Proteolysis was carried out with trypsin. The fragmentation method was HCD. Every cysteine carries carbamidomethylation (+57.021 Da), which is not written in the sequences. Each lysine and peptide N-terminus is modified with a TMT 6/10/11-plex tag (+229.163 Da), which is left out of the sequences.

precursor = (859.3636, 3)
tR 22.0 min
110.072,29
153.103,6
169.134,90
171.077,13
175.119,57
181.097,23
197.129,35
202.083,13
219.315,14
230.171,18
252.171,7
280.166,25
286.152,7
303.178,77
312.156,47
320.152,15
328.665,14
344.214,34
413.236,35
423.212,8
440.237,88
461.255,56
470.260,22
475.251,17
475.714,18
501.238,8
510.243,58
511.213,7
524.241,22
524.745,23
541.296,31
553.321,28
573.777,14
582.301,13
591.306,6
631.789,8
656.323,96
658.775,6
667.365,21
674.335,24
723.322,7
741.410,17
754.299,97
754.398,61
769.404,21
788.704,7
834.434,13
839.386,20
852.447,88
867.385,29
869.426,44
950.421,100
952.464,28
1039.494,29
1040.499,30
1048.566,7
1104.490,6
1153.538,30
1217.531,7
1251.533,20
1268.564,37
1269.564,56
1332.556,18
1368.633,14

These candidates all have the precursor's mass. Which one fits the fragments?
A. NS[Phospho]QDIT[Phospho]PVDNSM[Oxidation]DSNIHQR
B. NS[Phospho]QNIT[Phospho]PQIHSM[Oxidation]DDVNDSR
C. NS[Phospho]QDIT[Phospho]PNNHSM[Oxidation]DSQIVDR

Option A: NS[Phospho]QDIT[Phospho]PVDNSM[Oxidation]DSNIHQR.

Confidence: 99%
Peak identities: immonium H (110.072) | internal-PV-CO (169.134) | y1 (175.119) | internal-PV (197.129) | internal-NS (202.083) | tag ion (230.171) | y2-NH3 (286.152) | y2 (303.178) | internal-PVD (312.156) | b1 (344.214) | b2-H3PO4 (413.236) | y3-NH3 (423.212) | y3 (440.237) | b2 (511.213) | b3-H3PO4 (541.296) | y4 (553.321) | b4-H3PO4 (656.323) | y5 (667.365) | b4 (754.299) | y6 (754.398) | b5-H3PO4 (769.404) | a5 (839.386) | b5 (867.385) | y7 (869.426) | b6-H3PO4 (950.421) | y8-CH4SO (952.464) | y9-CH4SO (1039.494) | y9-CH4SO 13C (1040.499) | y10-CH4SO (1153.538) | y10 (1217.531) | y11-CH4SO (1268.564) | y11-CH4SO 13C (1269.564) | y11 (1332.556)